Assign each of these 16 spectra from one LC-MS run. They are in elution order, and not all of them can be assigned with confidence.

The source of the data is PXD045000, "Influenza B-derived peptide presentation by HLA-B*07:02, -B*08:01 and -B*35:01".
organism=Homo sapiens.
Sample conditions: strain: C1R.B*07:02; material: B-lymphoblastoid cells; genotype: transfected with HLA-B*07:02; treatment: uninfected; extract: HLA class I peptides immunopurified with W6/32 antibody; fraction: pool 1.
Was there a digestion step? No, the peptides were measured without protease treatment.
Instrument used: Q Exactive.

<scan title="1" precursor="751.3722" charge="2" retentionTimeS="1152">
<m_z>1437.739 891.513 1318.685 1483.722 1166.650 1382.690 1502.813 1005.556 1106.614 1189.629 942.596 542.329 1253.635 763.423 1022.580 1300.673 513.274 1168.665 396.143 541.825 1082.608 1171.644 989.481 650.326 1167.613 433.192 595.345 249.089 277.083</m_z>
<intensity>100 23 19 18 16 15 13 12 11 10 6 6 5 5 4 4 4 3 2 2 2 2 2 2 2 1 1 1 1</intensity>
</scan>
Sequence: ENLRHLKNTM(+15.99)ET, probability 0.98
Calculated mass: 1500.7355 Da; Bonds covered: 8 of 11; Observed mass: 1500.730 Da
Fragment ions:
- b7, 891.513
- b11-CH4SO, 1318.685
- b11, 1382.690
- b8, 1005.556
- b9, 1106.614
- b10, 1253.635
- b6, 763.423
- b4, 513.274
- y3, 396.143
- y8, 989.481
- b5, 650.326
- y4-CH4SO, 433.192

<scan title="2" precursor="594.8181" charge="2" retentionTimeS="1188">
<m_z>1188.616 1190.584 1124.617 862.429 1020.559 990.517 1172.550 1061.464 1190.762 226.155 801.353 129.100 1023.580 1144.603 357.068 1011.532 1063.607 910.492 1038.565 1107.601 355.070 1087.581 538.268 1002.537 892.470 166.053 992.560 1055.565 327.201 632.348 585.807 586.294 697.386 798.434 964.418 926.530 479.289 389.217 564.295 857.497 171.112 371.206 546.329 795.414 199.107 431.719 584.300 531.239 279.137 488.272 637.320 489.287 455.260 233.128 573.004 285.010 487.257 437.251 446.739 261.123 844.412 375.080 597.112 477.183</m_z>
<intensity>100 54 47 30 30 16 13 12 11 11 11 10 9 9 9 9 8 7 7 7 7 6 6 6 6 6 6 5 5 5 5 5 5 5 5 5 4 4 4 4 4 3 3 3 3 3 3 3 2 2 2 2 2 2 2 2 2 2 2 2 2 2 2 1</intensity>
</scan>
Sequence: TPKPQTKELM(+15.99), probability 0.95
Calculated mass: 1187.6220 Da; Bonds covered: 6 of 9; Observed mass: 1187.622 Da
Fragment ions:
- y7, 862.429
- y8, 990.517
- b9, 1023.580
- b8, 910.492
- y9, 1087.581
- y1, 166.053
- b3, 327.201
- precursor-H2O++, 585.807
- y7-CH4SO, 798.434
- y8-CH4SO, 926.530
- a2, 171.112
- b2, 199.107
- y7++, 431.719
- y2, 279.137
- y5, 637.320
- y8-NH3++, 487.257

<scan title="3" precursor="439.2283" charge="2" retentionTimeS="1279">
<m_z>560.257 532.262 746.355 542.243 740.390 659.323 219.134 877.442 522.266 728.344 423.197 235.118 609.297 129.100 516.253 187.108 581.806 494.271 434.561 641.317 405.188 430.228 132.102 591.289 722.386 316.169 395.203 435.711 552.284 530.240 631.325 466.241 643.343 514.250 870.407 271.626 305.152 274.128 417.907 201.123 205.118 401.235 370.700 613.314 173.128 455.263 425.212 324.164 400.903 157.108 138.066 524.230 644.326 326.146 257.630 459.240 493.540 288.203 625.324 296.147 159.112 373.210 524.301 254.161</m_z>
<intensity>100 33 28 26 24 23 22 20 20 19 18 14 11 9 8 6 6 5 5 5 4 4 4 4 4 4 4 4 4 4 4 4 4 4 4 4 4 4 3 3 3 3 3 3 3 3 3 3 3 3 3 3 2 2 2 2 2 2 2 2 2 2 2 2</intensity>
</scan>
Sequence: HPTSHVSL, probability 0.95
Calculated mass: 876.4454 Da; Bonds covered: 6 of 7; Observed mass: 876.442 Da
Fragment ions:
- b5, 560.257
- a5, 532.262
- b7, 746.355
- b5-H2O, 542.243
- y7, 740.390
- b6, 659.323
- y2, 219.134
- int PTSHV, 522.266
- b7-H2O, 728.344
- b4, 423.197
- b2, 235.118
- int PTSHVS, 609.297
- int VS, 187.108
- b6-H2O, 641.317
- b4-H2O, 405.188
- precursor-H2O++, 430.228
- y1, 132.102
- y7-H2O, 722.386
- a4, 395.203
- a6, 631.325
- y6, 643.343
- b5-H2O++, 271.626
- y2-H2O, 201.123
- y7++, 370.700
- y4, 455.263
- int TSHV, 425.212
- int SHV, 324.164
- int TSH, 326.146
- y6-H2O, 625.324
- int VS-CO, 159.112

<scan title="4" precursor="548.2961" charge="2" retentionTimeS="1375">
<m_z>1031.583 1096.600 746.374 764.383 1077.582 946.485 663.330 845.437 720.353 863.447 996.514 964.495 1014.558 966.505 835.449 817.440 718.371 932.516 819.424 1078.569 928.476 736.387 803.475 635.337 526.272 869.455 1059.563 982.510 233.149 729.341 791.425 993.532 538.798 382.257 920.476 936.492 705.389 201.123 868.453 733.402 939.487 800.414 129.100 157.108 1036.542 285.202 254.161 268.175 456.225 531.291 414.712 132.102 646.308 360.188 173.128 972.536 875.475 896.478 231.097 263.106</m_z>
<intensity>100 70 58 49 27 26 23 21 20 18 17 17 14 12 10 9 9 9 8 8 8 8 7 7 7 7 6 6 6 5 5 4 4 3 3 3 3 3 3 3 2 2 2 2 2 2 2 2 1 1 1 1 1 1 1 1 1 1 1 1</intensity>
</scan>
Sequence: RPSANHTVTI, probability 0.98
Calculated mass: 1094.5833 Da; Bonds covered: 7 of 9; Observed mass: 1094.578 Da
Fragment ions:
- b7-H2O, 746.374
- b7, 764.383
- b9-H2O, 946.485
- b6, 663.330
- b8-H2O, 845.437
- b8, 863.447
- b9, 964.495
- a8, 835.449
- a7, 736.387
- a6, 635.337
- b5, 526.272
- y2, 233.149
- y9, 939.487
- b2, 254.161
- y1, 132.102
- b6-NH3, 646.308

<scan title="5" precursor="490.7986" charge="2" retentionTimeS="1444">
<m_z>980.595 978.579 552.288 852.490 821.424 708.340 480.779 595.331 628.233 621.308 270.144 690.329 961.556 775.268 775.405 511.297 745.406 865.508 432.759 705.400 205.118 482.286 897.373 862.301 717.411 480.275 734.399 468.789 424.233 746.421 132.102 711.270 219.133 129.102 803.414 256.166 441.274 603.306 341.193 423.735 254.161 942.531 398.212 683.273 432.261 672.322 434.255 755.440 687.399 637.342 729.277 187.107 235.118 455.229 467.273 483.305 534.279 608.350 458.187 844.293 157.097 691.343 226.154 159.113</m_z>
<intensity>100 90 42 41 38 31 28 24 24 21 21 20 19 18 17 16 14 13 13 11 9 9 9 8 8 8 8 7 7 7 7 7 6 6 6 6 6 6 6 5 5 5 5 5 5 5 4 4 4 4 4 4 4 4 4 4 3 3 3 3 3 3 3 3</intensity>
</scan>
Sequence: no confident match
Observed mass: 979.583 Da

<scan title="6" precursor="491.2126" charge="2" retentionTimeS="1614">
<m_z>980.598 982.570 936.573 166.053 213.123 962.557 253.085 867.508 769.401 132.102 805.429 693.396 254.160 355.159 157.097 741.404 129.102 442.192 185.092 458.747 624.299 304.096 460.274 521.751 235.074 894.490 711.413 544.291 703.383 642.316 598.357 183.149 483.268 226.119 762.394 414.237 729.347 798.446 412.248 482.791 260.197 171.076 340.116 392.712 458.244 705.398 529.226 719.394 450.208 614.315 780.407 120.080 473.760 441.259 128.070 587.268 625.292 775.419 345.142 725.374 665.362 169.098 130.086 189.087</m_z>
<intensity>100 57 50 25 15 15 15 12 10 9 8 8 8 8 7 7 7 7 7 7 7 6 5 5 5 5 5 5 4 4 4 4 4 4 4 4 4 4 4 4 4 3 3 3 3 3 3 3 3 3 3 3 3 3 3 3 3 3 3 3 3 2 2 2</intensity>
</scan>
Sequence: SPQESLSSM(+15.99), probability 0.90
Calculated mass: 980.4121 Da; Bonds covered: 6 of 8; Observed mass: 980.411 Da
Fragment ions:
- y1, 166.053
- y2, 253.085
- a2, 157.097
- b4, 442.192
- b2, 185.092
- b6-H2O, 624.299
- y2-H2O, 235.074
- b6, 642.316
- b7, 729.347
- y3, 340.116
- b5, 529.226
- a6, 614.315
- y2-CH4SO, 189.087

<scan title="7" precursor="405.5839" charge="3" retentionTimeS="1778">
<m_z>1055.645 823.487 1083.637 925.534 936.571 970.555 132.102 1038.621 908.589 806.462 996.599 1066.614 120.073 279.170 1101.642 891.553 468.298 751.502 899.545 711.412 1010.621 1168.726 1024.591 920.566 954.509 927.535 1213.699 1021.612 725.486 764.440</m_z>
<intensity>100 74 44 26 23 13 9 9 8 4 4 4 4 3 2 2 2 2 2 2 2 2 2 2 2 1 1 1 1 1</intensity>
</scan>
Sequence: RPIRKGDIFL, probability 0.90
Calculated mass: 1213.7295 Da; Bonds covered: 3 of 9; Observed mass: 1213.730 Da
Fragment ions:
- a9, 1055.645
- b7, 823.487
- b9, 1083.637
- b8, 936.571
- y1, 132.102
- b7-NH3, 806.462
- b9-NH3, 1066.614
- y2, 279.170

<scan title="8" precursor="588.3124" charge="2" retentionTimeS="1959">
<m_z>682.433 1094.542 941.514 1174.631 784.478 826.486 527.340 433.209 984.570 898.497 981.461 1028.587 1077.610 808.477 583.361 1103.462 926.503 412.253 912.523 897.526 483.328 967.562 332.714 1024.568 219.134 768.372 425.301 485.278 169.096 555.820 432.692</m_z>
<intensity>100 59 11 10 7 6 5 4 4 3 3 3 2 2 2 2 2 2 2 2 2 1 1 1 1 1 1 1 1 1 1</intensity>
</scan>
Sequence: no reliable match
Observed mass: 1174.610 Da

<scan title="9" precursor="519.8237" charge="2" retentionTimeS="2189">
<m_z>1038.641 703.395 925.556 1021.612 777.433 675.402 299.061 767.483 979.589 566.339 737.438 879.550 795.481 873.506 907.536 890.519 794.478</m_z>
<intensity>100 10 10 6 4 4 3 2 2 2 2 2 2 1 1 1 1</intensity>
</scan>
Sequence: RVRVPEGLL, probability 0.85
Calculated mass: 1037.6346 Da; Bonds covered: 3 of 8; Observed mass: 1037.633 Da
Fragment ions:
- precursor, 1038.641
- b7-NH3, 777.433
- b6, 737.438
- a8, 879.550
- b8, 907.536
- b8-NH3, 890.519
- b7, 794.478

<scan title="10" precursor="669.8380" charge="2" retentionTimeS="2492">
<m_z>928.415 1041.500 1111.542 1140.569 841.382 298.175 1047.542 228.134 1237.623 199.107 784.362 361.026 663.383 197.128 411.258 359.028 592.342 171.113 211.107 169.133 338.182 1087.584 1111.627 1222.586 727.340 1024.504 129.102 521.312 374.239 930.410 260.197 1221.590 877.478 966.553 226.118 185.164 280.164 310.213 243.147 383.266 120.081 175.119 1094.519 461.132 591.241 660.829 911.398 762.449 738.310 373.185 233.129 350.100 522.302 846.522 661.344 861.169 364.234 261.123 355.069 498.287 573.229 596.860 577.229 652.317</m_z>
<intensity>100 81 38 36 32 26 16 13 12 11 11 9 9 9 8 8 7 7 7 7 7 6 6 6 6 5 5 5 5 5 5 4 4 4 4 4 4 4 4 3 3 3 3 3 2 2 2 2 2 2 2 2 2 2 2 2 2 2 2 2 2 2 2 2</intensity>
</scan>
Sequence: unidentified
Observed mass: 1337.661 Da

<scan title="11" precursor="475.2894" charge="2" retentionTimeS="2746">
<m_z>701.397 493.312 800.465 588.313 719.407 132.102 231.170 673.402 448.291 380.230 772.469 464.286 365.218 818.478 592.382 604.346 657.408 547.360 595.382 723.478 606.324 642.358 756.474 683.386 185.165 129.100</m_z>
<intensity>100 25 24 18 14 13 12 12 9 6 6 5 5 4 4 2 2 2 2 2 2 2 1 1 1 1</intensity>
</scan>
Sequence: EPKPPGLVL, probability 0.90
Calculated mass: 948.5644 Da; Bonds covered: 5 of 8; Observed mass: 948.564 Da
Fragment ions:
- b7-H2O, 701.397
- b8-H2O, 800.465
- b6-H2O, 588.313
- b7, 719.407
- y1, 132.102
- y2, 231.170
- int KPPG, 380.230
- int PPGLV, 464.286
- int PPGL, 365.218
- b8, 818.478
- y6, 595.382
- y7, 723.478
- b6, 606.324

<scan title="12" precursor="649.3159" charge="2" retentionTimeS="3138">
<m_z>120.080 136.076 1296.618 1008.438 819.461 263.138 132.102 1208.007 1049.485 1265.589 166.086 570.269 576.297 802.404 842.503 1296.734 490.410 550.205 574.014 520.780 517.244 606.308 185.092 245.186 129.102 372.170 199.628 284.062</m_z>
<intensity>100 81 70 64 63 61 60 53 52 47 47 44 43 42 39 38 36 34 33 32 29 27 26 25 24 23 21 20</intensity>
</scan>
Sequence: unknown
Observed mass: 1296.617 Da

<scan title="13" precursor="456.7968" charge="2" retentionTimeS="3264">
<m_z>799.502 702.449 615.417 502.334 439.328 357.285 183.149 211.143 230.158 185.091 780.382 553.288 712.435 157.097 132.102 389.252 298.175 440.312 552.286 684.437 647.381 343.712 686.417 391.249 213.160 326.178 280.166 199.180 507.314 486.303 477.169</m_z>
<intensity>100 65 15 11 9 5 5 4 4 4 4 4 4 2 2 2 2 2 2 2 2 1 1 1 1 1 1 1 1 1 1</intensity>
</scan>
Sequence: LPSLLRTL, probability 0.75; or LPSILRTL, probability 0.20
I/L variants: identical fragment masses.
Observed mass: 911.579 Da
Fragment ions for the first candidate:
- y7, 799.502
- y6, 702.449
- y5, 615.417
- y4, 502.334
- a2, 183.149
- b2, 211.143
- int PS, 185.091
- int PS-CO, 157.097
- y1, 132.102
- y3, 389.252
- b3, 298.175
- y6-H2O, 684.437
- b7++, 391.249
- b3-H2O, 280.166

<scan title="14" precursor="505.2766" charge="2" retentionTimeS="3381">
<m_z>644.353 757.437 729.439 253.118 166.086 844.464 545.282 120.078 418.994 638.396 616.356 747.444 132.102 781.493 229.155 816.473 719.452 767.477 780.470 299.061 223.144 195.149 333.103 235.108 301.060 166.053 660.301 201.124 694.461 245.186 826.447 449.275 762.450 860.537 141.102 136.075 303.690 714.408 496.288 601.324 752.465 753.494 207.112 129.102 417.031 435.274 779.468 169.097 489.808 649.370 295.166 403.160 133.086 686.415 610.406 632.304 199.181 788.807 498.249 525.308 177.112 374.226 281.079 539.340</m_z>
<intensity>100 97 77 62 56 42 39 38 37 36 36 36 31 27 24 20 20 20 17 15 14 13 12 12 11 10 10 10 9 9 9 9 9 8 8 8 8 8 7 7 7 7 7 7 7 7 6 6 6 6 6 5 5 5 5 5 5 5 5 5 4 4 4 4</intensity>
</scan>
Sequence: RPGSFVLSF, probability 0.85
Calculated mass: 1008.5393 Da; Bonds covered: 4 of 8; Observed mass: 1008.539 Da
Fragment ions:
- b6, 644.353
- b7, 757.437
- a7, 729.439
- y2, 253.118
- y1, 166.086
- b8, 844.464
- b5, 545.282
- F immonium, 120.078
- a6, 616.356
- a8, 816.473
- y2-H2O, 235.108
- b8-H2O, 826.447

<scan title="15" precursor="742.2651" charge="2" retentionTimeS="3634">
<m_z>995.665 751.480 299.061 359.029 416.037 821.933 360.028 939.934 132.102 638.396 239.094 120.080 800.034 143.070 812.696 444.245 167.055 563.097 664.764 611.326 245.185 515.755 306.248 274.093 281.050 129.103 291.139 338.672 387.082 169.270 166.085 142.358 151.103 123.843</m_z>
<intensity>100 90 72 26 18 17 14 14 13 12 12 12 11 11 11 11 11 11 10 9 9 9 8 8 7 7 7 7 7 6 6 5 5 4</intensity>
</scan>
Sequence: no peptide assigned
Observed mass: 1482.516 Da

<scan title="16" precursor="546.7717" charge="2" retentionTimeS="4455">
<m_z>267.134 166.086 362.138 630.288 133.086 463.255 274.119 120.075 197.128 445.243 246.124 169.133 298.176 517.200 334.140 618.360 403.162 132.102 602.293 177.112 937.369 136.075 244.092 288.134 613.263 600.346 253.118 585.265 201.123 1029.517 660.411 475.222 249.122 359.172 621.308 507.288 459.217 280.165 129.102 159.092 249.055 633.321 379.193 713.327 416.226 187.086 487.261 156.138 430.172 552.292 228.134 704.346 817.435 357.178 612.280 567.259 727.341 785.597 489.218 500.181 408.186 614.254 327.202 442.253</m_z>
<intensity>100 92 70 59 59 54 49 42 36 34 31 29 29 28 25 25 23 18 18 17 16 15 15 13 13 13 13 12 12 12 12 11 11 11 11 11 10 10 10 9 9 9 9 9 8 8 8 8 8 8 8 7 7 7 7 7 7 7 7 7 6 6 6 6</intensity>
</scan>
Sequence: SWENIPVTF, probability 0.98
Calculated mass: 1091.5288 Da; Bonds covered: 7 of 8; Observed mass: 1091.529 Da
Fragment ions:
- y2, 267.134
- y1, 166.086
- b5, 630.288
- y4, 463.255
- b2, 274.119
- int PV, 197.128
- y4-H2O, 445.243
- a2, 246.124
- int PV-CO, 169.133
- int PVT, 298.176
- b4, 517.200
- b3, 403.162
- a5, 602.293
- int EN, 244.092
- b5-NH3, 613.263
- int VT, 201.123
- y2-H2O, 249.122
- int PVT-H2O, 280.165
- W immonium, 159.092
- int WEN, 430.172
- int NI, 228.134
- int ENI, 357.178
- b5-H2O, 612.280
- b6, 727.341
- b4-NH3, 500.181